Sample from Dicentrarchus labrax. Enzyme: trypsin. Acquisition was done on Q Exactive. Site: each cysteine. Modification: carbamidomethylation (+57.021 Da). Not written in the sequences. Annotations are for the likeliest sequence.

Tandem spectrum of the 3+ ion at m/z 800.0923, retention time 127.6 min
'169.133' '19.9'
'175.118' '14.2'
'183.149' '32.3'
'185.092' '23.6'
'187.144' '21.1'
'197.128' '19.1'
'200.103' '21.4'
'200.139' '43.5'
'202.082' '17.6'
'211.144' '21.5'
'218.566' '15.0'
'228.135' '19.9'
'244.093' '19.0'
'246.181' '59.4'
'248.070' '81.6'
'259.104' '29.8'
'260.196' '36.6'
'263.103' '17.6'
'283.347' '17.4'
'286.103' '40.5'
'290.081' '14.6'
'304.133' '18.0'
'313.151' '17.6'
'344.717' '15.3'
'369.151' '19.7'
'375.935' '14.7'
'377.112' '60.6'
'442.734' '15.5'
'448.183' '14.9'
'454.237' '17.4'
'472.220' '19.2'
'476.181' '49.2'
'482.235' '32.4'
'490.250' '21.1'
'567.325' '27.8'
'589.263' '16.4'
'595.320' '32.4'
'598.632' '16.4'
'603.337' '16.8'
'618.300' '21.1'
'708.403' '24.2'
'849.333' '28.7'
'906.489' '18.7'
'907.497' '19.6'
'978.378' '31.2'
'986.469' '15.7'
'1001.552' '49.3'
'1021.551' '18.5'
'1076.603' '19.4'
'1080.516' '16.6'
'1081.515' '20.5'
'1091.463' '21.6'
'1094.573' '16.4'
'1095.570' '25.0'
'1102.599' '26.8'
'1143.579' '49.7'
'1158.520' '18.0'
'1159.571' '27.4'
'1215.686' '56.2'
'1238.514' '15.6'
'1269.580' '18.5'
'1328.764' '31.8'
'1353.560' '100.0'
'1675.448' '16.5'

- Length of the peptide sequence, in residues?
  Length: 22 residues.

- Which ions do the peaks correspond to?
  m/z 260.20: y(2)
m/z 490.25: y(4)
m/z 603.34: y(5)
m/z 1001.55: y(9)
m/z 1102.60: y(10)
m/z 1215.69: y(11)
m/z 1328.76: y(12)
m/z 248.07: b(2)
m/z 377.11: b(3)
m/z 476.18: b(4)
m/z 589.26: b(5)
m/z 448.18: a(4)
m/z 369.15: int GSSH

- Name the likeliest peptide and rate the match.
  1) SCEVIIGSSHILTPTSLLDDIK [99%]